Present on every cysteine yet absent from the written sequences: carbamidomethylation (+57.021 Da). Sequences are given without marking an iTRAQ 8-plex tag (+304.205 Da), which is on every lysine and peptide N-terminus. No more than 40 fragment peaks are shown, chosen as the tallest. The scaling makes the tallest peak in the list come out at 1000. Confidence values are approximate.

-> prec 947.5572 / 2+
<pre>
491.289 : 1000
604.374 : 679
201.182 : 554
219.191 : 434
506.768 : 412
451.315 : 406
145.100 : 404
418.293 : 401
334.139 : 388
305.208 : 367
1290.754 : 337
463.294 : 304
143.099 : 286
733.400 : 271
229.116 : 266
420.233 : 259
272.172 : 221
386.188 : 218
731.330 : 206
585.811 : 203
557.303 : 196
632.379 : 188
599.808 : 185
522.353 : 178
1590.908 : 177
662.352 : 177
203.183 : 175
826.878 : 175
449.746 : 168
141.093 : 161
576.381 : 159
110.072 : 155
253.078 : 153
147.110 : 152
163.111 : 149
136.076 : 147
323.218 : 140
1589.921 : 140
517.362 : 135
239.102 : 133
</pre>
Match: WLPLAEASSLAK
Match confidence: 0.90
Mods: only the fixed ones
Elemental formula: C74[13C]14H144N20[15N]2O23
Theoretical neutral mass: 1893.1185 Da
Matched intensity: 28%
Cleavages seen: 4 of 11
Species: Penaeus vannamei
Precursor neutral mass: 1893.100 Da
Order taken from the database: P3-L10
Annotated peaks: y1 = 451.315 | a1 = 463.294 | b1 = 491.289 | y2 = 522.353 | a2 = 576.381 | b2 = 604.374 | y10 = 1290.754

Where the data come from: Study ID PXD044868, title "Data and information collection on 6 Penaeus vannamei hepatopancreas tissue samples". Sample species: Penaeus vannamei. The sample: material: hepatopancreas; treatment: white spot syndrome virus infection; time: 12 h post infection. Peptides were produced with trypsin as the protease. The mass spectrometer used for acquisition was Q Exactive HF.